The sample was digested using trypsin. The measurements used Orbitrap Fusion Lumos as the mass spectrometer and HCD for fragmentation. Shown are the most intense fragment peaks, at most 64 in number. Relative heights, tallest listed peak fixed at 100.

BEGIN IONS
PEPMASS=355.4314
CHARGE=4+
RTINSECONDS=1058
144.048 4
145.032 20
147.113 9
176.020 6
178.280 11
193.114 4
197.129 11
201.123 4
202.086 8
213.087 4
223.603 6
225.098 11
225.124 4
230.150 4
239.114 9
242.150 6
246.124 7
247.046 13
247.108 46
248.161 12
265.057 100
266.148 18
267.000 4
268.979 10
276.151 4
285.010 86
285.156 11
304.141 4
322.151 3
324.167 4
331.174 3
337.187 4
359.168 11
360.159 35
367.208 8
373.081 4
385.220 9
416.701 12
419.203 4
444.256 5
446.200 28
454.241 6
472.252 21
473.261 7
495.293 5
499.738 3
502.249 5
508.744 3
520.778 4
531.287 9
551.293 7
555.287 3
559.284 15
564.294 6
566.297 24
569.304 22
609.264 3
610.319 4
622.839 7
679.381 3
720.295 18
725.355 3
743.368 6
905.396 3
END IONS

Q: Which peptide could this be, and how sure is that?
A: QYSSRDLPSHTK
Assignment confidence: 99%

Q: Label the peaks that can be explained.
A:
147.113  y1
248.161  y2
385.220  y3
193.114  y3^2+
472.252  y4
569.304  y5
285.156  y5^2+
520.778  y9^2+
564.294  y10^2+
230.150  y2-H2O
367.208  y3-H2O
454.241  y4-H2O
551.293  y5-H2O
276.151  y5-H2O^2+
555.287  y10-H2O^2+
720.295  b6-NH3
360.159  b6-H2O^2+
416.701  b7-H2O^2+
508.744  b9-H2O^2+
304.141  PSH-H2O internal
322.151  PSH internal
331.174  SSR internal
359.168  SRD internal
446.200  SSRD internal

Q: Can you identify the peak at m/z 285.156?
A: The ion y5^2+ accounts for m/z 285.156: the last 5 residues (PSHTK), charge 2+.

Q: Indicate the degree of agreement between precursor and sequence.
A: From the calculated m/z, 355.4310, an error of +1.1 ppm follows.

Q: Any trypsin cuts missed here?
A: Missed cleavages: 1; C-terminal to R5.